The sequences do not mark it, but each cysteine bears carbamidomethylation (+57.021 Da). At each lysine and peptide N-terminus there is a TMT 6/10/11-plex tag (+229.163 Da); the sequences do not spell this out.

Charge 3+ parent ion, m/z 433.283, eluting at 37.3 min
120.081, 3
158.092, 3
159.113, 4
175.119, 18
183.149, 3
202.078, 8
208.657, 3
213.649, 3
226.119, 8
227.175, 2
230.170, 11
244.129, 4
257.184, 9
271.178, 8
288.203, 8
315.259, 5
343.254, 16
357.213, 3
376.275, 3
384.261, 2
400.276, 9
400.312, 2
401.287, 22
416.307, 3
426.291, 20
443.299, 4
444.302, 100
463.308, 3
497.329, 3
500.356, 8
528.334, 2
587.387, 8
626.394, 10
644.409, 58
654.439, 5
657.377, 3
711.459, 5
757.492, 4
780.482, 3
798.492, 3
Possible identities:
1. ITPIGSVILR (prob. 99%)
Modified residues: only the fixed ones
Molecular formula: C57[13C]4H109N14[15N]O15
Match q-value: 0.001
Protein: YaiO family outer membrane beta-barrel protein (yaiO, A0A411DL75)
Location: 207-216
Neutral mass: 1296.827 Da
Annotated peaks:
120.081, 3 <?>
158.092, 3 <y1-NH3>
159.113, 4 <?>
175.119, 18 <y1>
183.149, 3 <?>
202.078, 8 <?>
208.657, 3 <?>
213.649, 3 <?>
226.119, 8 <internal GSV-H2O>
227.175, 2 <internal IL>
230.170, 11 <whole tag>
244.129, 4 <internal GSV>
257.184, 9 <?>
271.178, 8 <y2-NH3>
288.203, 8 <y2>
315.259, 5 <a1>
343.254, 16 <b1>
357.213, 3 <internal IGSV>
376.275, 3 <?>
384.261, 2 <y3-NH3>
400.276, 9 <?>
400.312, 2 <?>
401.287, 22 <y3>
416.307, 3 <a2>
426.291, 20 <b2-H2O>
443.299, 4 <?>
444.302, 100 <b2>
463.308, 3 <?>
497.329, 3 <?>
500.356, 8 <y4>
528.334, 2 <?>
587.387, 8 <y5>
626.394, 10 <y6-H2O>
644.409, 58 <y6>
654.439, 5 <b4>
657.377, 3 <?>
711.459, 5 <b5>
757.492, 4 <y7>
780.482, 3 <b6-H2O>
798.492, 3 <b6>

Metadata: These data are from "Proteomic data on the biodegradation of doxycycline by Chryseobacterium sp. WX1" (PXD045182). Organism: Chryseobacterium sp. P567. Sample conditions: strain: WX1; material: cells; time: 24 h; medium: doxycycline degradation medium. The proteins had been digested by trypsin. How were the spectra acquired? On Orbitrap Exploris 480, using HCD.